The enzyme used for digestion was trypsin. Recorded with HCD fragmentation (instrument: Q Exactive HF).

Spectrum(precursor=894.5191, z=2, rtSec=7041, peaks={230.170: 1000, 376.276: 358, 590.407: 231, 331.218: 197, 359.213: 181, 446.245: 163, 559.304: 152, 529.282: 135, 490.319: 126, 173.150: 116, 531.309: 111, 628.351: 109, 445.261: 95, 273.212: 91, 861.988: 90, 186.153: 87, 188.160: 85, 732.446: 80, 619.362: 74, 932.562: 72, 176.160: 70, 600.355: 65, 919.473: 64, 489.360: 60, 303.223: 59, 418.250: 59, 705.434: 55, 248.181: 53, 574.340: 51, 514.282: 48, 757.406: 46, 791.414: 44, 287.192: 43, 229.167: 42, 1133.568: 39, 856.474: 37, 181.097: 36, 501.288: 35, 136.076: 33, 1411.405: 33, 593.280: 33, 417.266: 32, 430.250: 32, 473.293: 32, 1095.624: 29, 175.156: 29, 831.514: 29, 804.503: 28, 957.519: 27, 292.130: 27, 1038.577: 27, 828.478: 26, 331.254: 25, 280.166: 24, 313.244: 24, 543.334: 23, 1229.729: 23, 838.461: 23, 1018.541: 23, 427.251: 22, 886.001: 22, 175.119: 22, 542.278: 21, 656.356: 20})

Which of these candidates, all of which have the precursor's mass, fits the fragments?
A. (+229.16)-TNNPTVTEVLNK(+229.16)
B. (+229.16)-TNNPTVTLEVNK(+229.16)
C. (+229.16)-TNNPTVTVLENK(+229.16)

Best fit: C
The matched b and y ions number 12 for A, 12 for B and 14 for C.

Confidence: very high, 99%
Peaks accounted for: 230.170 intact tag | 303.223 a1 | 331.218 b1 | 376.276 y1 | 417.266 a2 | 427.251 b2-H2O | 445.261 b2 | 473.293 y2-NH3 | 490.319 y2 | 531.309 a3 | 542.278 b3-NH3 | 559.304 b3 | 619.362 y3 | 656.356 b4 | 732.446 y4 | 757.406 b5 | 828.478 a6 | 831.514 y5 | 838.461 b6-H2O | 856.474 b6 | 886.001 precursor-NH3^2 | 932.562 y6 | 957.519 b7 | 1038.577 b8-H2O | 1229.729 y9
Probably mixed in: (+229.16)-ESM(+15.99)VYQVDTLK(+229.16)/2 at m/z 893.99, with 446.245 b2 | 489.360 y2 | 590.407 y3 | 593.280 b3 | 705.434 y4 | 804.503 y5 | 1095.624 y7